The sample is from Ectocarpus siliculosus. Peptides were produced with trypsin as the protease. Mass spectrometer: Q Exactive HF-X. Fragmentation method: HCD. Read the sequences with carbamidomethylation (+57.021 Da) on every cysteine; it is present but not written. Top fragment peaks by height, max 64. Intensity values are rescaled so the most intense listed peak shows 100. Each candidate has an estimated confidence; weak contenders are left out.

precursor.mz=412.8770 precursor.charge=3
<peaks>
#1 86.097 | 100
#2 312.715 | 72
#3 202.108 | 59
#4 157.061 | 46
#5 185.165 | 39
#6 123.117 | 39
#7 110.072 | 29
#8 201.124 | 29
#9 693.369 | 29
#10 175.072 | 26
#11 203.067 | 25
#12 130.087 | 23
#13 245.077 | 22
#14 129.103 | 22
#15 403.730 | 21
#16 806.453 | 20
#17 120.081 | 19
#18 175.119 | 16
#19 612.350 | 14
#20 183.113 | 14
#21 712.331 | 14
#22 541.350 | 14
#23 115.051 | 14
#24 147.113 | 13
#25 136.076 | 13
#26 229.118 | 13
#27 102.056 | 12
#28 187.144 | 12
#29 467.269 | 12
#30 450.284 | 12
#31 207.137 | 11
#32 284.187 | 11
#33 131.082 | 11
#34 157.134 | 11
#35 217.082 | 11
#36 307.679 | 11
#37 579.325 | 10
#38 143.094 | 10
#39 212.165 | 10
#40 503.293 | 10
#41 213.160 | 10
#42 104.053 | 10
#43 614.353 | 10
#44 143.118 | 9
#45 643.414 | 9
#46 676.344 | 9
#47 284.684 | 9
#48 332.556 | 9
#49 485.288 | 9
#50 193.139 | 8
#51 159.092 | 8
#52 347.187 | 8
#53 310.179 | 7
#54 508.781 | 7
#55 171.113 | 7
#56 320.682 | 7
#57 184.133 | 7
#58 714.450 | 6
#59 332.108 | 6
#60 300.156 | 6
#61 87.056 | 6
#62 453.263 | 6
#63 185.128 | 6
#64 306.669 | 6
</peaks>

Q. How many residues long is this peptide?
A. A total of 10 residues.

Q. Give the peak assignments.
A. 86.097: imm. L/I | 87.056: imm. N | 102.056: imm. E | 120.081: imm. F | 129.103: y1-H2O | 130.087: y1-NH3 | 147.113: y1 | 175.072: a2 | 203.067: b2 | 332.108: b3 | 347.187: y5++ | 403.730: y6++ | 450.284: y3 | 453.263: y7++ | 508.781: y8-H2O++ | 579.325: y4 | 676.344: y5-NH3 | 693.369: y5 | 806.453: y6

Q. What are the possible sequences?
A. SDEVLNEFRK
How sure: 0.99

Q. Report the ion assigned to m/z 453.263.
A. m/z 453.263, ion y7++, the last 7 residues (VLNEFRK), charge 2+.

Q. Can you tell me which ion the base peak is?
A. The identity of the m/z 86.097 peak is imm. L/I: the immonium ion of leucine or isoleucine.

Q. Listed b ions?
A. b2 and b3.